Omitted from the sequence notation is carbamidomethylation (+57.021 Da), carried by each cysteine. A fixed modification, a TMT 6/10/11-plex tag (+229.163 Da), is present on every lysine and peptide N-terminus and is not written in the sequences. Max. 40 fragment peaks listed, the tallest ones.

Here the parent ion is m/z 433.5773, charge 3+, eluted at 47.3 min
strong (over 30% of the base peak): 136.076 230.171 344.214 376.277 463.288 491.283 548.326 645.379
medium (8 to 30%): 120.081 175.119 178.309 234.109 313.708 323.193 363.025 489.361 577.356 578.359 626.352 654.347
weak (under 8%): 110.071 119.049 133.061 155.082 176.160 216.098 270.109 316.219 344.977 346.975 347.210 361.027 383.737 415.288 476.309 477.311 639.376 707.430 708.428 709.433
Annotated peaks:
y1 +K 376.277
y3 +GD 548.326
y4 +P 645.379
y4^2+ 323.193
b1 +N 344.214
b2 +F 491.283
b3 +Y 654.347
a1 316.219
a2 463.288
a3 626.352
int. PG 155.082
int. PGD 270.109
immonium F 120.081
immonium Y 136.076
cleaved tag 230.171
What it could be:
#1 NFYPGDK, probability 0.90
Modified residues: only the fixed ones | Chemical formula: C55[13C]8H93N11[15N]2O16 | Share of listed intensity explained: 78% | Backbone bonds with an ion: 5 of 6 | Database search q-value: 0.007 | Measured neutral mass: 1297.710 Da | Residues the ladder does not order: G5-D6

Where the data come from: The origin of the sample is Arabidopsis thaliana. Sample conditions: strain: Col-4; material: seedlings; genotype: wild type; medium: half-strength Murashige and Skoog, 1% sucrose, agar; fraction: 5. Enzymatic digestion was performed using trypsin. The measurements used Orbitrap Fusion Lumos as the mass spectrometer and HCD for fragmentation.